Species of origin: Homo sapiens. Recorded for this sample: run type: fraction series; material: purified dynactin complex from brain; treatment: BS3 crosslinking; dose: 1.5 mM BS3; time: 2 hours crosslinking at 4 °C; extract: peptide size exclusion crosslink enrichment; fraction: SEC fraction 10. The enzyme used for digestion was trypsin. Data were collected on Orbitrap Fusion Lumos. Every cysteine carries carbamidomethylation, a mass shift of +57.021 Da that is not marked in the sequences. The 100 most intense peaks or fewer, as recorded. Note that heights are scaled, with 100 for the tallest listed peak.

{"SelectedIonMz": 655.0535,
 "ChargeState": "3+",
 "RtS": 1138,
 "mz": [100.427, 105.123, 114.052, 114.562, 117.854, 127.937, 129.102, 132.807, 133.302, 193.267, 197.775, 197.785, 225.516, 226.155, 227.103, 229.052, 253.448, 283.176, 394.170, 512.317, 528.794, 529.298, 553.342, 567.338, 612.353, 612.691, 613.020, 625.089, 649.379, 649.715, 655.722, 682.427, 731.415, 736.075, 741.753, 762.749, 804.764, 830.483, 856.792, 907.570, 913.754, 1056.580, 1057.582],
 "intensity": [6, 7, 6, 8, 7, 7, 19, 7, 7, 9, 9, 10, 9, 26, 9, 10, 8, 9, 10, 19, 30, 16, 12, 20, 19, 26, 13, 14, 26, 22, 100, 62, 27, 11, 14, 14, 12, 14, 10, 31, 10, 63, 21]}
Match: RLLELGPKPEVAQQTRK (confidence 90%)
Modified residues: none; Elemental formula: C86H151N27O25; Intensity explained: 52%; Backbone bonds with an ion: 5 of 16; Observed mass: 1962.139 Da; Order taken from the database: R1-E4, L5-G6, P7-K8, P9-E10, A12-K17
Fragment assignments: y9 at 1056.580 | b6 at 682.427 | b8 at 907.570 | y9²⁺ at 528.794 | y6 at 731.415 | internal PK at 226.155 | precursor-NH3³⁺ at 649.379 | precursor-NH3³⁺+i at 649.715 | y9+i at 1057.582 | b10²⁺ at 567.338 | y1-H2O at 129.102 | b4 at 512.317 | y9²⁺+i at 529.298 | y7 at 830.483 | internal GPK at 283.176 | internal PE at 227.103